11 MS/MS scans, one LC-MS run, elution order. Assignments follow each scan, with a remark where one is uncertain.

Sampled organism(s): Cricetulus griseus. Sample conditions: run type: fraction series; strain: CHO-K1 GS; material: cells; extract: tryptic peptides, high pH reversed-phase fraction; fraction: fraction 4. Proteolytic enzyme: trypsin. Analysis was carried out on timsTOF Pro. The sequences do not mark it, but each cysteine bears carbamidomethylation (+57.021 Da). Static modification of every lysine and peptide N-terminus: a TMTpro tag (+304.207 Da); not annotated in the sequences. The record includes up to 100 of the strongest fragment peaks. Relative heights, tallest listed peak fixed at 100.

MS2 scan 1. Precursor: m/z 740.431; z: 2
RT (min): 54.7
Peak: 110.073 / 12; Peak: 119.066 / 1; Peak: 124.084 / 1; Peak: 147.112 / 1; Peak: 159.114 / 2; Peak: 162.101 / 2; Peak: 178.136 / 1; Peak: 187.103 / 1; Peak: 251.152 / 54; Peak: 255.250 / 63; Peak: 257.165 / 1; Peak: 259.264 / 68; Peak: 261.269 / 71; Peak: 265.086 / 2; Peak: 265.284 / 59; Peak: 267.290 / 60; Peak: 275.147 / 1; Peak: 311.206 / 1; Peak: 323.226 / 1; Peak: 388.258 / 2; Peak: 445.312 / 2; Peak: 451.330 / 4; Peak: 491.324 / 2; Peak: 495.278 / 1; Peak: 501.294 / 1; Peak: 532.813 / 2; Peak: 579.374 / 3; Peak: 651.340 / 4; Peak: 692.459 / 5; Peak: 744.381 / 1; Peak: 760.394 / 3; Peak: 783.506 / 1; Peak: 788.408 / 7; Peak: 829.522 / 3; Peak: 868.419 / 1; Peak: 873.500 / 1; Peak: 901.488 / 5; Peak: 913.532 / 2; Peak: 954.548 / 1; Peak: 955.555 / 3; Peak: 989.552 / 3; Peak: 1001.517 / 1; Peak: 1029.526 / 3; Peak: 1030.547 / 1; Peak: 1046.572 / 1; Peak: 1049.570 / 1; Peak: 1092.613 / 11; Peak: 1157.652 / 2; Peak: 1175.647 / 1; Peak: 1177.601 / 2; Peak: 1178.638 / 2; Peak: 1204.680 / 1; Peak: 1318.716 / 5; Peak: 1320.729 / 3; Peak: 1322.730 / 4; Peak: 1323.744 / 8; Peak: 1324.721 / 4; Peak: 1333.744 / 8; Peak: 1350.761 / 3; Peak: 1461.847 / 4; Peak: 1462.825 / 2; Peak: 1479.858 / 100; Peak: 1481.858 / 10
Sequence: SVCHLQK [90%]
Ion assignments: 579.374: y2, 692.459: y3, 829.522: y4, 989.552: y5, 495.278: y5 2+, 491.324: b2, 651.340: b3, 788.408: b4, 901.488: b5, 1479.858: p, 110.073: immonium H

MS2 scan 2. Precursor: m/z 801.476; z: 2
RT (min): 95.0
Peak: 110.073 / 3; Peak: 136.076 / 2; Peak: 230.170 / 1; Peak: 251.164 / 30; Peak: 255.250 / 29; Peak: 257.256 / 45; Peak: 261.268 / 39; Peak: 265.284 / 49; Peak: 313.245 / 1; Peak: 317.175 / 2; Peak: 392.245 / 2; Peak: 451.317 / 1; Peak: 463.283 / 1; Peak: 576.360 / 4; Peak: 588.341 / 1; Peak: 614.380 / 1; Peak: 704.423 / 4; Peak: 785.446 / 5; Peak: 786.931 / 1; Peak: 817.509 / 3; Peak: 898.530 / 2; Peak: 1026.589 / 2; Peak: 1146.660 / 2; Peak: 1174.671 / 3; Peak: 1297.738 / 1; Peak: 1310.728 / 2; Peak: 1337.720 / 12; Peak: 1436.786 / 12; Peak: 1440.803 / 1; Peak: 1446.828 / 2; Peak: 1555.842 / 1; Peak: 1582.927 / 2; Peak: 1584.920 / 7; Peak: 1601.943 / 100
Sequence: SAIQLGNYK [90%]
Ion assignments: 451.317: y1, 614.380: y2, 785.446: y4, 898.530: y5, 1026.589: y6, 392.245: b1, 463.283: b2, 576.360: b3, 704.423: b4, 817.509: b5, 1601.943: p, 136.076: immonium Y

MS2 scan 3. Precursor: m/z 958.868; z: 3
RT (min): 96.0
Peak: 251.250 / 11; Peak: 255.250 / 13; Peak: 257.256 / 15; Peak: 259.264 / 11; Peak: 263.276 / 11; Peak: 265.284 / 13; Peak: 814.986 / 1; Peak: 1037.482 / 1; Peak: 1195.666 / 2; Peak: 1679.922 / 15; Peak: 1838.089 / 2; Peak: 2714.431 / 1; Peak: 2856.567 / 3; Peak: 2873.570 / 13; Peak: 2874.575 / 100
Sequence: CVACQNPIKPSPSAASFK [60%] / another sequence or form [40%]
Ion assignments: 1195.666: y9, 1838.089: y12, 1037.482: b6, 1679.922: b9, 2874.575: p

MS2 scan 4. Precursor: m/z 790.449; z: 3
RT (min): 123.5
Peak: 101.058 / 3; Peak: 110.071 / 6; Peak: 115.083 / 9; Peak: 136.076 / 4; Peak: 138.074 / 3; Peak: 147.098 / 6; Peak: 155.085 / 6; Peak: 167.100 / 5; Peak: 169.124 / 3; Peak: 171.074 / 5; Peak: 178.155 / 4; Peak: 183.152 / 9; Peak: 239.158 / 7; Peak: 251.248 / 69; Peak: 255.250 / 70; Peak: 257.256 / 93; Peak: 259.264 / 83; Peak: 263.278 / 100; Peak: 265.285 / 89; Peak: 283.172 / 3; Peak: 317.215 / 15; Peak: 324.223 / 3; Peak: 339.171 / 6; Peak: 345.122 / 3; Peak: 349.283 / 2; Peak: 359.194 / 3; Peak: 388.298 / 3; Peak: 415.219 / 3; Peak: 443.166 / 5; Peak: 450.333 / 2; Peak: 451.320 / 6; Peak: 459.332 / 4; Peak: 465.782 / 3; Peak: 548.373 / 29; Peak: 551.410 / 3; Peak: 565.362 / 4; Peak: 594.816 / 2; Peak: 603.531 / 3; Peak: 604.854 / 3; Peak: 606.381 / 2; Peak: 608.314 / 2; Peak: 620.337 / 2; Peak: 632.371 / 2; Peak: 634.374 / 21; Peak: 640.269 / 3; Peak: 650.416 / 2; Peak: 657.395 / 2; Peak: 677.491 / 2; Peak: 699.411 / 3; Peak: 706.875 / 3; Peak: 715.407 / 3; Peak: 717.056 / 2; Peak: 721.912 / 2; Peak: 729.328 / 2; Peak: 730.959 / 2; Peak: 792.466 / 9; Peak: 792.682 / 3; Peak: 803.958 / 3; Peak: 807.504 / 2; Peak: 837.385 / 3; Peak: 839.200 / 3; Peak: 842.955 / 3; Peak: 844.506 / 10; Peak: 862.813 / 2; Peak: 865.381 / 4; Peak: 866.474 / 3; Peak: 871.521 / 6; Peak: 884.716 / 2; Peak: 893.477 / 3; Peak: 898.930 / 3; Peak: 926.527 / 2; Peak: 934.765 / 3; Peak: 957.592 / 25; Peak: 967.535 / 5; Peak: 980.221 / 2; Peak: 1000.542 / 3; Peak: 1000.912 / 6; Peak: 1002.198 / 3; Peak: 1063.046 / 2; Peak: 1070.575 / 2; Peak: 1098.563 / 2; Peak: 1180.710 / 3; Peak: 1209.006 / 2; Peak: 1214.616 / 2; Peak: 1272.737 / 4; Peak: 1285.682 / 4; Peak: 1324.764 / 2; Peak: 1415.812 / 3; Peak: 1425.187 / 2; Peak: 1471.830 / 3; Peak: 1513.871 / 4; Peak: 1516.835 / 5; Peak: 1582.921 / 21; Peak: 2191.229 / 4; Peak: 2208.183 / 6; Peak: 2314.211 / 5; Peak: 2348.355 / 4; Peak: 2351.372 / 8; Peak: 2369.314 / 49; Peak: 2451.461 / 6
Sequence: ESLPILPQGCVWHPK [90%]
Ion assignments: 451.320: y1, 548.373: y2, 706.875: y9 2+, 634.374: b3, 844.506: b5, 957.592: b6, 606.381: a3, 110.071: immonium H

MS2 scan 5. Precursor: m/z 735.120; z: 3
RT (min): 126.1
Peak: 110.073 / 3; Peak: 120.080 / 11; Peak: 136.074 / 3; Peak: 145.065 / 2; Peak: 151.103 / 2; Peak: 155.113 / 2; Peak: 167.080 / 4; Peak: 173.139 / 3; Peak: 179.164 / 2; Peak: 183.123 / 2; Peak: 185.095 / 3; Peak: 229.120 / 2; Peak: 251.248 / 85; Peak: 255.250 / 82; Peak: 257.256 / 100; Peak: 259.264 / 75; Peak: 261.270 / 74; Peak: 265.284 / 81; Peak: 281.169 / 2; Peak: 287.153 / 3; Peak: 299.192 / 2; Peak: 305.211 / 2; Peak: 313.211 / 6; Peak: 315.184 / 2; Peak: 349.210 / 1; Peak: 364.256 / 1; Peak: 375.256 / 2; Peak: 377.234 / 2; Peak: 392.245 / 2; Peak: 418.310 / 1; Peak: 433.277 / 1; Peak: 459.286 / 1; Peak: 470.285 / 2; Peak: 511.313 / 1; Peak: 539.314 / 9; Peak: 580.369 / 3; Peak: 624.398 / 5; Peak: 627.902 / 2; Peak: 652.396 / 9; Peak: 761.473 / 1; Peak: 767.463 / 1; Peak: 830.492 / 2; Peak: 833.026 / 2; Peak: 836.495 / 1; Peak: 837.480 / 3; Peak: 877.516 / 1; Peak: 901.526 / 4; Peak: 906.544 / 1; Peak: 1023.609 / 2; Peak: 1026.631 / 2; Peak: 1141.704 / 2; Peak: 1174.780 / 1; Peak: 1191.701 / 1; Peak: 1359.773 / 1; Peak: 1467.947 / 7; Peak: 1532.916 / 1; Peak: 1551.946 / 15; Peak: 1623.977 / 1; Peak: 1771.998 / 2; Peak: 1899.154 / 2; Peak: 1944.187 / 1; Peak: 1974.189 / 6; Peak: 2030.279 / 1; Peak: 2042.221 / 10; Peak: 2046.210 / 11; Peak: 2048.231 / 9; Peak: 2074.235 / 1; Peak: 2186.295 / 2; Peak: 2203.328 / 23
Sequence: SFIPSLIEKEK [90%]
Ion assignments: 580.369: y2, 1141.704: y4, 627.902: y5 2+, 1551.946: y8, 833.026: y9 2+, 906.544: y10 2+, 392.245: b1, 539.314: b2, 652.396: b3, 836.495: b5, 1191.701: b8, 1623.977: b9, 364.256: a1, 511.313: a2, 624.398: a3, 120.080: immonium F, 305.211: whole tag

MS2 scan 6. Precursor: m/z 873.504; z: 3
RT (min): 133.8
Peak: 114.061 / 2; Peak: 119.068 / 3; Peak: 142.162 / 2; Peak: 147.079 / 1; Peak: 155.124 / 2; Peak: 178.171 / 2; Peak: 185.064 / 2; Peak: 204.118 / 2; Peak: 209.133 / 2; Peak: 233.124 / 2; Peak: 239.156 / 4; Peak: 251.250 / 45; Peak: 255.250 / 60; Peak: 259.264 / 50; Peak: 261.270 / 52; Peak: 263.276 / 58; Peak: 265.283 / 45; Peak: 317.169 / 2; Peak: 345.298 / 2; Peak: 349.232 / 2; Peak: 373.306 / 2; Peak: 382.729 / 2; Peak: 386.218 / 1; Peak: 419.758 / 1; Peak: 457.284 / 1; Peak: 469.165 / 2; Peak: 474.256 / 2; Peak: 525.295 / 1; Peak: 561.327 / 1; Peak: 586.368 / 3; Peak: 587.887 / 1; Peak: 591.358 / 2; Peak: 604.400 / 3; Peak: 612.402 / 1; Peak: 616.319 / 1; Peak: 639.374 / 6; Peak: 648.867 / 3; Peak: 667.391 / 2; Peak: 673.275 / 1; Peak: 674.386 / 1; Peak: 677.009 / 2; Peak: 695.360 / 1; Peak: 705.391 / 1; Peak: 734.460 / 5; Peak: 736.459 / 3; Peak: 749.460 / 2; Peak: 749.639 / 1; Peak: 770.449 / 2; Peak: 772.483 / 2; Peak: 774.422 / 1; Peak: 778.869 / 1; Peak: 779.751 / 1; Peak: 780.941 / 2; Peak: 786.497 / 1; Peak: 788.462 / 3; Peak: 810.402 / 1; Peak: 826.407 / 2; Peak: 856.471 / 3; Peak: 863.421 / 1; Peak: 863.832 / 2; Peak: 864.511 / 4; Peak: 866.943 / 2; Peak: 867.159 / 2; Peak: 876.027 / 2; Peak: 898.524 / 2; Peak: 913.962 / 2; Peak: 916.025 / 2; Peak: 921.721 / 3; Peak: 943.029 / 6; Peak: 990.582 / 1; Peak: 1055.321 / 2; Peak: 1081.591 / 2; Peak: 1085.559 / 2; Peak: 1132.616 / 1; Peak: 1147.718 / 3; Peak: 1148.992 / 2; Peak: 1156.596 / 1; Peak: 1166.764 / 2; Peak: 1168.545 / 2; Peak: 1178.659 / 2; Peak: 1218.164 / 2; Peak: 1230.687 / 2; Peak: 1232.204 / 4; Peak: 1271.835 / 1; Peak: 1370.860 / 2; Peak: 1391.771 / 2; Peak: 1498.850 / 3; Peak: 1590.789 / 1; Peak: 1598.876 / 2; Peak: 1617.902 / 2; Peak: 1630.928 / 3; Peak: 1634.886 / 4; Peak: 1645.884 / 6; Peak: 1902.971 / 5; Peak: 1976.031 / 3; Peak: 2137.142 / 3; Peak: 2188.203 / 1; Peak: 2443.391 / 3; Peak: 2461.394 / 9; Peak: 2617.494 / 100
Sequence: QLQNSLMEFGKPWK [90%]
Ion assignments: 734.460: y3, 1166.764: y4, 612.402: y5 2+, 1370.860: y6, 1630.928: y8, 916.025: y10 2+, 788.462: b4, 943.029: b11 2+, 770.449: b4-H2O

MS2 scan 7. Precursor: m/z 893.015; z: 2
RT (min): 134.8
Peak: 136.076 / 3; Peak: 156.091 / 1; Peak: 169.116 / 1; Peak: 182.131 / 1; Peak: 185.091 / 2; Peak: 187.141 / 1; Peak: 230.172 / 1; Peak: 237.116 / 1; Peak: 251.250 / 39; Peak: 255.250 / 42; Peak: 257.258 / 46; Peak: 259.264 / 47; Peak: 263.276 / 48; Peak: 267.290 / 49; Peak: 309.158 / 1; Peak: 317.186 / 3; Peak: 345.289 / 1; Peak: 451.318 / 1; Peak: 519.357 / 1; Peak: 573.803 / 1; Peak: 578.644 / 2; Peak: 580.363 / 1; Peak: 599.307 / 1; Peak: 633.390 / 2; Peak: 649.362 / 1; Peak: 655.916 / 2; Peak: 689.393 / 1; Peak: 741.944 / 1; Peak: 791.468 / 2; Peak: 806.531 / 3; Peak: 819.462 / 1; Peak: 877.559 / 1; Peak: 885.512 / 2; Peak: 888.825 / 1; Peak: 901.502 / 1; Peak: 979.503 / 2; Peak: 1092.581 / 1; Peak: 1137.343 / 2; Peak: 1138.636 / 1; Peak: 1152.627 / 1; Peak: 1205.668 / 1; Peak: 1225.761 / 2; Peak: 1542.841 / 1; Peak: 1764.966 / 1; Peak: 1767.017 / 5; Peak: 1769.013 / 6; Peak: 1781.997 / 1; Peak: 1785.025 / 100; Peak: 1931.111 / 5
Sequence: TINWCLLEK [90%]
Ion assignments: 451.318: y1, 580.363: y2, 806.531: y4, 1152.627: y6, 633.390: b3, 819.462: b4, 979.503: b5, 1092.581: b6, 1205.668: b7, 1785.025: p

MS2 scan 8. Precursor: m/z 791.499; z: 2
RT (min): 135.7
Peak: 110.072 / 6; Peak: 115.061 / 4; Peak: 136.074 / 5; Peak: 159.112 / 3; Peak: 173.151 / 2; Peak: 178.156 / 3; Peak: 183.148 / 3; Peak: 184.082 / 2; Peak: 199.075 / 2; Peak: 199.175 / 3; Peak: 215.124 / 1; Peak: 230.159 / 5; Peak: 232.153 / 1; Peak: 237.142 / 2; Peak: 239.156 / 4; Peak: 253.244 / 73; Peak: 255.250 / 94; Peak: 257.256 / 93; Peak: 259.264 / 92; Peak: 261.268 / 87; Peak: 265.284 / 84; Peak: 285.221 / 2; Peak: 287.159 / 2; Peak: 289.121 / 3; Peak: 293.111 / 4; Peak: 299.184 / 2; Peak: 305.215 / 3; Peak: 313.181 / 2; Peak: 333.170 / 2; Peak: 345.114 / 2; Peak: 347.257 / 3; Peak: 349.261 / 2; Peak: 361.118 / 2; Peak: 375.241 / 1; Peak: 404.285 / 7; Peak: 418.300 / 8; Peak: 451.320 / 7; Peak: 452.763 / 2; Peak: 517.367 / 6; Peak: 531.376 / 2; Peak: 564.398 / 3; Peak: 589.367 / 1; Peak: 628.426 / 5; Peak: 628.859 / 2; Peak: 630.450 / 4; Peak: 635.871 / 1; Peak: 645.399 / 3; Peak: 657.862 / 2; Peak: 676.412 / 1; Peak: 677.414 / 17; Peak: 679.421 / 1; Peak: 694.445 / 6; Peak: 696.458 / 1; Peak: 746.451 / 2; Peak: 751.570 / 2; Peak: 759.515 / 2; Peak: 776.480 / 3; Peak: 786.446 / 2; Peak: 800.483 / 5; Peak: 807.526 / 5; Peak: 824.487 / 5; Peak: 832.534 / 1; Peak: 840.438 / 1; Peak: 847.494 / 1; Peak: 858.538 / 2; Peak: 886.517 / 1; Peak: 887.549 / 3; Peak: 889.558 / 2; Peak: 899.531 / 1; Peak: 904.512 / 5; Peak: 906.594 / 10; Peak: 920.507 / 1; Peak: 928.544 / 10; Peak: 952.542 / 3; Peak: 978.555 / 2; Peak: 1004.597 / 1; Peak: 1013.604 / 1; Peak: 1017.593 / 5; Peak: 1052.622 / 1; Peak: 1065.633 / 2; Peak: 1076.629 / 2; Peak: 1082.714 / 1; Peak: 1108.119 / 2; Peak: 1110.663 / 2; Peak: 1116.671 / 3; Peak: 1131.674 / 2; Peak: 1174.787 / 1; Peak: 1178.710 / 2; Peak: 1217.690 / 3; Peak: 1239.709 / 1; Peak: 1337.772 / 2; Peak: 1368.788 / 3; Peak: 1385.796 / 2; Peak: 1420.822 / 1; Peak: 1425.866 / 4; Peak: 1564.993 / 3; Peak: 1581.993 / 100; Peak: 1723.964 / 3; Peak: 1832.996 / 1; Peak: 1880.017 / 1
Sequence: VIIQEMLK [90%]
Ion assignments: 451.320: y1, 564.398: y2, 824.487: y4, 952.542: y5, 1065.633: y6, 1178.710: y7, 404.285: b1, 517.367: b2, 630.450: b3, 887.549: b5, 1131.674: b7, 1581.993: p, 305.215: whole tag

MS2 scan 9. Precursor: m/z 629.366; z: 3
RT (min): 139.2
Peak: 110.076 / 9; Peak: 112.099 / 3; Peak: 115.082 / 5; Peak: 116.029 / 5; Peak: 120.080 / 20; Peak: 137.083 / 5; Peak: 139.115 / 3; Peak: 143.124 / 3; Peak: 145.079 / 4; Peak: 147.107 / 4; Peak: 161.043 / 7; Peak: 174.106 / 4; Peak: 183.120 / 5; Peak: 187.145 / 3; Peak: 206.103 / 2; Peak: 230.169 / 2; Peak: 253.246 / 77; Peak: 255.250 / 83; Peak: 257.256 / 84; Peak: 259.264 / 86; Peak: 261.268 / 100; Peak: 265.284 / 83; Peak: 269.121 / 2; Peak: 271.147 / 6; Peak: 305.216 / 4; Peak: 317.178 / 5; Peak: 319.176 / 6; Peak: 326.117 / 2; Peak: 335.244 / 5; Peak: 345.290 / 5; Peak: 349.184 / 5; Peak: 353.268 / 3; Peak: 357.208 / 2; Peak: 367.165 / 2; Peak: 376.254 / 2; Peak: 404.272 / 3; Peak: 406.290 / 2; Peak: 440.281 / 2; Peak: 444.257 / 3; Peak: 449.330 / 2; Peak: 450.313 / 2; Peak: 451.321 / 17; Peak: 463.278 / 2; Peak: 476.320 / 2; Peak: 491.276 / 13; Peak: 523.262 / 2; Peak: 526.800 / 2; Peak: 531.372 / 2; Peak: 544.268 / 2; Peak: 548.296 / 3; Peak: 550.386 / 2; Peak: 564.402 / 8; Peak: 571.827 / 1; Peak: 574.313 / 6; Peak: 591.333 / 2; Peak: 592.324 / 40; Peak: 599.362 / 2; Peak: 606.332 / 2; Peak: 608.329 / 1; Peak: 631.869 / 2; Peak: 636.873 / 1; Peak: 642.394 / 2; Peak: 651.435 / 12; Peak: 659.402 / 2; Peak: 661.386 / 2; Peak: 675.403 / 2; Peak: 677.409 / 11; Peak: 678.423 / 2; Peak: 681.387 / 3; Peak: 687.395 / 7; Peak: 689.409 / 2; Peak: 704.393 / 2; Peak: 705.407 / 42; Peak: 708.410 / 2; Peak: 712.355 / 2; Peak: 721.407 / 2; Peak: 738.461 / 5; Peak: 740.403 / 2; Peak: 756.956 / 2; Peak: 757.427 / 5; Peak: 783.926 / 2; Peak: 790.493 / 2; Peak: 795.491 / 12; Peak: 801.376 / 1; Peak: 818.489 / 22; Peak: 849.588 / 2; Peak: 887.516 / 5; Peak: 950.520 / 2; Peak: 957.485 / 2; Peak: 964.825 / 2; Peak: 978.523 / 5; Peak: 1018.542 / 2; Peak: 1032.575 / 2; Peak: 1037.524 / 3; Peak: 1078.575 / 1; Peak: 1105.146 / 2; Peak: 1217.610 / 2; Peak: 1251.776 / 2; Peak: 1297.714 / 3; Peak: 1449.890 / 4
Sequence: ADTILCLGSSLK [99%]
Ion assignments: 451.321: y1, 564.402: y2, 651.435: y3, 738.461: y4, 795.491: y5, 376.254: b1, 491.276: b2, 592.324: b3, 705.407: b4, 818.489: b5, 978.523: b6, 689.409: y10-H2O 2+, 574.313: b3-H2O, 687.395: b4-H2O, 463.278: a2, 677.409: a4, 790.493: a5, 950.520: a6, 305.216: whole tag

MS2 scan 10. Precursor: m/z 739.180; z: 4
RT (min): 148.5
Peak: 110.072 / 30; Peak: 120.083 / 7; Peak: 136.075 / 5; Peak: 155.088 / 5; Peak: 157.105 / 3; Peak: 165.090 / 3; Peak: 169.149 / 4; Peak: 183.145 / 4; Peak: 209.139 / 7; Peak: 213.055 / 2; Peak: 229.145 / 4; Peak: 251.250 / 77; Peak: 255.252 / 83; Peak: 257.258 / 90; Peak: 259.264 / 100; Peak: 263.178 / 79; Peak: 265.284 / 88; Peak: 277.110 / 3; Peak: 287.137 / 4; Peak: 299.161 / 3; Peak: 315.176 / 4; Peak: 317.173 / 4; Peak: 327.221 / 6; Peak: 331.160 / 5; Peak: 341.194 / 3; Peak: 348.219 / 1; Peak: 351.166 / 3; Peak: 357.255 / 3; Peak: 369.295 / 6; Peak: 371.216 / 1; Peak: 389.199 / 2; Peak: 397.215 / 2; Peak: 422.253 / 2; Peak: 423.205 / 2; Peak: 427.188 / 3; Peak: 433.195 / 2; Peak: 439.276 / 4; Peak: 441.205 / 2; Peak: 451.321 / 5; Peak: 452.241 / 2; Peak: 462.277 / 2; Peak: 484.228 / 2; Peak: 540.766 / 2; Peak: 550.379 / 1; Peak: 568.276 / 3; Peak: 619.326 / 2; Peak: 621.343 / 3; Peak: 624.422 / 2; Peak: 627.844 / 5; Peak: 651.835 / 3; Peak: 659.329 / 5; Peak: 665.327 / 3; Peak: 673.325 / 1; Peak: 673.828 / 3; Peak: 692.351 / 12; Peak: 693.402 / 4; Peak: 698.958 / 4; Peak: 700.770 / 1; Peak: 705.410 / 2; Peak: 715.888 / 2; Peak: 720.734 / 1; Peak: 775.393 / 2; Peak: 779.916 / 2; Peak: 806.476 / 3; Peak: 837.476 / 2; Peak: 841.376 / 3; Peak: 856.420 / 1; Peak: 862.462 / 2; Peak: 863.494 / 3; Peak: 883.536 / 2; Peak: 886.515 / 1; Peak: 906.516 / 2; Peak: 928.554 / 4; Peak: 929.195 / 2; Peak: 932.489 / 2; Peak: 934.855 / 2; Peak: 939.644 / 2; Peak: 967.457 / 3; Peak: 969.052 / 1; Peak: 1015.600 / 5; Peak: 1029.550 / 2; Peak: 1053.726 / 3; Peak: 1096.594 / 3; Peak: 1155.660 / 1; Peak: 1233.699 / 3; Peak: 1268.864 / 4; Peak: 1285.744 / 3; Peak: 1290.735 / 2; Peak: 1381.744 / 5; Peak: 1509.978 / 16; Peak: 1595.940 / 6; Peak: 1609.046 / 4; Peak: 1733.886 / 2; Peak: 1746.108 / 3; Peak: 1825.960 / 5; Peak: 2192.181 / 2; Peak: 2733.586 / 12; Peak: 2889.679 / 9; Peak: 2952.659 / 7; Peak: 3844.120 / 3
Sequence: GTNDM(+15.99)QLQHVIETLIGKK [90%]
Ion assignments: 451.321: y1, 1053.726: y4, 698.958: y7 2+, 1509.978: y8, 1609.046: y9, 1746.108: y10, 692.351: b4, 967.457: b6, 673.325: b9 2+, 775.393: b5-CH4SO, 110.072: immonium H

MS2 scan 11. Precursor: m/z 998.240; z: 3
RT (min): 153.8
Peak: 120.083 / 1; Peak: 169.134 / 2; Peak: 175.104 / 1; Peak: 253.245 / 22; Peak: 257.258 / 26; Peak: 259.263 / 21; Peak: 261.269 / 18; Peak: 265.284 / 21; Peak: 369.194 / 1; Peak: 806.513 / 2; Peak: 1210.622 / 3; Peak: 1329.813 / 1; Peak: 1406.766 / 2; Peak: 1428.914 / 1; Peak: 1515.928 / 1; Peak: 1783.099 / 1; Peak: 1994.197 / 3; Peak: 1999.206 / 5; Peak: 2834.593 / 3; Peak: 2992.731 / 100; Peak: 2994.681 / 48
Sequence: EFLNATETPVASVGEFLKK [90%]
Ion assignments: 1329.813: y6, 1428.914: y7, 1515.928: y8, 1783.099: y11, 1210.622: b8, 1406.766: b10, 2992.731: p, 120.083: immonium F